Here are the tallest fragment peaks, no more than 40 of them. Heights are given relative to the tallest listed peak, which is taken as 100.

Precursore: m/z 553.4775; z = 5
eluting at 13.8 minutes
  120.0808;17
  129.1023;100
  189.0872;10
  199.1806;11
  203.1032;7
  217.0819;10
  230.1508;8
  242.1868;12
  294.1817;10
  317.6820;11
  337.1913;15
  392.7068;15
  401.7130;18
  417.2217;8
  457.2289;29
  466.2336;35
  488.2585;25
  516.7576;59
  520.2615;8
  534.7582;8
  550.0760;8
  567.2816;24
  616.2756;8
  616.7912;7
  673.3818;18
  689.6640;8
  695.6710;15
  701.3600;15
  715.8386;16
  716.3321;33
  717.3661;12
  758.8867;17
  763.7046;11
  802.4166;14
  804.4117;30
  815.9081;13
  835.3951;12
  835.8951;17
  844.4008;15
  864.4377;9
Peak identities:
- immonium F, 120.0808
- int SE-CO, 189.0872
- int TT, 203.1032
- int SE, 217.0819
- int TK, 230.1508
- b2, 242.1868
- y6++, 337.1913
- y7-H2O++, 392.7068
- y7++, 401.7130
- y3, 417.2217
- y8-H2O++, 457.2289
- y8++, 466.2336
- y4, 488.2585
- y9++, 516.7576
- precursor-NH3^5, 550.0760
- y10++, 567.2816
- y6, 673.3818
- b14++, 758.8867
- y7, 802.4166
- b15++, 815.9081
- y15-H2O++, 835.3951
- y15-H2O++ isotope, 835.8951
- y15++, 844.4008
Interpretation: LKSEGFGQTKPLDDNTTEEGKAQNR [0.90]
Mods: none | Bond coverage: 10 of 24 | From protein: OmpA/MotB domain protein (Celly_2225, F0RFS0) | Protein positions: 312-336 | Observed mass: 2762.351 Da

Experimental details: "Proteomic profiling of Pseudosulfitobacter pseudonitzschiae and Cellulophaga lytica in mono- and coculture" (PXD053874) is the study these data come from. Species in the dataset: Cellulophaga lytica and Pseudosulfitobacter pseudonitzschiae. Sample details: material: cells from agar colonies; medium: RMAR agar (1.2% agar). Digestion: trypsin. The mass spectrometer used was Orbitrap Exploris 480, with HCD as the fragmentation method.